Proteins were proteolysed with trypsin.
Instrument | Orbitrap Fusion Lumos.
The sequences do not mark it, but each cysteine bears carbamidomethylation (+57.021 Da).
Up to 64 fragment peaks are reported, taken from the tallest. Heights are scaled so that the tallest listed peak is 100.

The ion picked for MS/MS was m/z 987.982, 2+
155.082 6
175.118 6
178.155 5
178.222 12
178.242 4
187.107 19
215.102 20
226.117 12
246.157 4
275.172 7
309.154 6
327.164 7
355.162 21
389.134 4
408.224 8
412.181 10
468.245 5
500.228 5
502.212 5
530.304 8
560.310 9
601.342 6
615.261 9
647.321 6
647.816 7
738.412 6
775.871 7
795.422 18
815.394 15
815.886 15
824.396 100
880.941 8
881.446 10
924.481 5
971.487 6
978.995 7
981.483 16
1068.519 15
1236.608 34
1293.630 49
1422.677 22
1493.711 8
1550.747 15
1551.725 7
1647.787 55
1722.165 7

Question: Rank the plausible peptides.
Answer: DVLPGAEGPASGEGHAGNLAR
Confidence: 99%

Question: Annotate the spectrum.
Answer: internal PG = 155.08, y1 = 175.12, a2 = 187.11, b2 = 215.10, internal PGA = 226.12, y2 = 246.16, internal PGAE = 355.16, internal PGAEG = 412.18, y5 = 530.30, y6 = 601.34, y14++ = 647.32, y17++ = 775.87, y8 = 795.42, y18-H2O++ = 815.39, y18-NH3++ = 815.89, y18++ = 824.40, y19++ = 880.94, y19++ isotope = 881.45, y10 = 981.48, y11 = 1068.52, y13 = 1236.61, y14 = 1293.63, y15 = 1422.68, y16 = 1493.71, y17 = 1550.75, y18 = 1647.79

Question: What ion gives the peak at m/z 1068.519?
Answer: m/z 1068.519 is assigned as y11, that is, the last 11 residues (SGEGHAGNLAR), charge 1+.